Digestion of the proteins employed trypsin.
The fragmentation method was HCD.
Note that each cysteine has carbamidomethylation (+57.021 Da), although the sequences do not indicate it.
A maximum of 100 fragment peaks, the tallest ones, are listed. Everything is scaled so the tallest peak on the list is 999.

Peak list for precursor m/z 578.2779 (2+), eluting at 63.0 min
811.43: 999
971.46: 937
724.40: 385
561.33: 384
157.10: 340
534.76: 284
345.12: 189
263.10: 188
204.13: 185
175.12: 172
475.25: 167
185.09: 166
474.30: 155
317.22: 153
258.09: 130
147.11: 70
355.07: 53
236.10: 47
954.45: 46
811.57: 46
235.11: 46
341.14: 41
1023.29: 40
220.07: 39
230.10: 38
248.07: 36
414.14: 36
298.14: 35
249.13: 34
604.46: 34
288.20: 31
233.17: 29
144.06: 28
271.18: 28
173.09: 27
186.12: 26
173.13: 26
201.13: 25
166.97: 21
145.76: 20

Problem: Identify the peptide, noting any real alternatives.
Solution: SPCSYSSVIR, 99%

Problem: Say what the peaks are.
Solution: {"157.10": "a2", "175.12": "y1", "185.09": "b2", "220.07": "int. CS-CO", "230.10": "int. PC-CO", "248.07": "int. CS", "258.09": "int. PC", "271.18": "y2-NH3", "288.20": "y2", "345.12": "b3", "414.14": "b4-H2O", "474.30": "y4", "534.76": "y9^2", "561.33": "y5", "724.40": "y6", "811.43": "y7", "954.45": "y8-NH3", "971.46": "y8"}

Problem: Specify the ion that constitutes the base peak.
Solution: mz=811.43; ion=y7; description=the last 7 residues (SYSSVIR), charge 1+

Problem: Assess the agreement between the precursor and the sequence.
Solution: The m/z calculates to 578.2768, so the error is +1.9 ppm.